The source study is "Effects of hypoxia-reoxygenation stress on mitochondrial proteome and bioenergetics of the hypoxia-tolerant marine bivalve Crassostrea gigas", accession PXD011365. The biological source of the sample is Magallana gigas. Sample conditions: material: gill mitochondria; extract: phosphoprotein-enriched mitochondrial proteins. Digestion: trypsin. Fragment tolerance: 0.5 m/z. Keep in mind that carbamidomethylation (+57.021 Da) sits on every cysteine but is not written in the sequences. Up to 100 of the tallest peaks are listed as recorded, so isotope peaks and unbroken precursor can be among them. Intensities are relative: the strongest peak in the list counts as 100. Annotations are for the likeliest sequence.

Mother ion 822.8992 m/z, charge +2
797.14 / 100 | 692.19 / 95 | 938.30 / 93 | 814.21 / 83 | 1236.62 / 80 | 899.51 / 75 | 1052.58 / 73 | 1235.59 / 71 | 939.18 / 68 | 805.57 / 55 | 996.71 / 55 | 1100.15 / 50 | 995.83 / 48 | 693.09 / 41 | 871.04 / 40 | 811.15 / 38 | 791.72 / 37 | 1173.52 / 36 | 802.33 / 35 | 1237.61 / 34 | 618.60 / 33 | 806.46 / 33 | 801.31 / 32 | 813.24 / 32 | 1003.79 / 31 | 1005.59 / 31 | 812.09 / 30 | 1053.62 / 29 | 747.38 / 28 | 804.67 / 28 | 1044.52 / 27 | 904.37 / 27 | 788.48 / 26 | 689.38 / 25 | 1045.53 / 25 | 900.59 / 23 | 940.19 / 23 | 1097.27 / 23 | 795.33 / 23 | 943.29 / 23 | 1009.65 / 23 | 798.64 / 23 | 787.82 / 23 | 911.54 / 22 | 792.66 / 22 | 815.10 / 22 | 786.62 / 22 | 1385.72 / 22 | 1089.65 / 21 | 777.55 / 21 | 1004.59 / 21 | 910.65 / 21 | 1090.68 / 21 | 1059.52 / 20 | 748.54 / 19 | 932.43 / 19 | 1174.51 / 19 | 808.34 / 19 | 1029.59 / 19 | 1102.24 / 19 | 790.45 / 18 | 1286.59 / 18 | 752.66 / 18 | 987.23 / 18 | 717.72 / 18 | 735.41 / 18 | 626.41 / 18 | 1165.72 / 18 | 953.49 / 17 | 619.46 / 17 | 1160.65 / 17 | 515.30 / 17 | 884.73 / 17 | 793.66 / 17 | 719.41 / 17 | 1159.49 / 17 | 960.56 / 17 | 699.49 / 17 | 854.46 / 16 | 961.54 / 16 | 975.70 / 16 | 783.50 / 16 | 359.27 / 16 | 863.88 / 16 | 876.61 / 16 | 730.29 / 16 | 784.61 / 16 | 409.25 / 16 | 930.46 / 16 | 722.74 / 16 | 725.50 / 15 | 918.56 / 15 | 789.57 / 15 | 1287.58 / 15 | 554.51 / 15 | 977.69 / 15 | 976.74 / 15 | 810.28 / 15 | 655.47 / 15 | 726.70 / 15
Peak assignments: y5 655.47, y6 802.33, y7 899.51, y8 1059.52, y9 1173.52, y10 1286.59, y11 1385.72, b3 359.27, precursor-H2O²⁺ 814.21, y7 iso1 900.59, y9 iso1 1174.51, y10 iso1 1287.58
Shortlist:
1. CVVINCPFTYFPK	highly likely
Molecular formula: C77H113N17O19S2; Monoisotopic mass: 1643.7840 Da; Matched intensity: 13%; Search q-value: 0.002; Measured neutral mass: 1643.784 Da; Order not shown by the fragments: C1-V2, T9-K13